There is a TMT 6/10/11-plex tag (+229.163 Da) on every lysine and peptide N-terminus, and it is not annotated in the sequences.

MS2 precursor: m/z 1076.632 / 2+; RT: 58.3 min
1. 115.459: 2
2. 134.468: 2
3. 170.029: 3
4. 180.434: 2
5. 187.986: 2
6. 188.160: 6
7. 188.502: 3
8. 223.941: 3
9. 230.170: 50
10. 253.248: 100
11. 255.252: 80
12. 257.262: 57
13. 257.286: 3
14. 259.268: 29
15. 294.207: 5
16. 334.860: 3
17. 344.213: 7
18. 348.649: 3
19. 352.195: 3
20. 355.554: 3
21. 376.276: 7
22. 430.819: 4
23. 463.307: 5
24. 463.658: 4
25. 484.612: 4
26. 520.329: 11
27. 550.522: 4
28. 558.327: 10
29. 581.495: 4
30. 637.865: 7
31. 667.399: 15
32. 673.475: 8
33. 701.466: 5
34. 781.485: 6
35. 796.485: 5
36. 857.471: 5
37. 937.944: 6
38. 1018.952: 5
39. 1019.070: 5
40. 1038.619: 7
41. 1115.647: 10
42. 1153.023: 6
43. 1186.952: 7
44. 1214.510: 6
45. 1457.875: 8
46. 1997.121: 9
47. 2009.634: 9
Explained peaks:
230.170,whole tag
344.213,b1
376.276,y1
463.307,y2
520.329,y3
667.399,y4
673.475,a2
701.466,b2
1115.647,b6
Ranking:
#1 NKLEGDASVLFGSK (very likely, 90%)
Chemical formula: C88[13C]12H165N20[15N]3O28
Calculated mass: 2151.2508 Da
Backbone bonds with an ion: 7 of 13
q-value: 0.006
Neutral mass: 2151.249 Da

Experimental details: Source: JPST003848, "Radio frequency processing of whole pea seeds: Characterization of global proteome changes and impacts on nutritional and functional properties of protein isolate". Biological source: Lathyrus oleraceus subsp. oleraceus. Protein isolate from pea seeds, TMT labelling, fractionation into 8 fractions per plex, LC-MS/MS on Q Exactive. Recorded for this sample: material: seed protein isolate. Digestion: trypsin. The mass spectrometer used for acquisition was Q Exactive.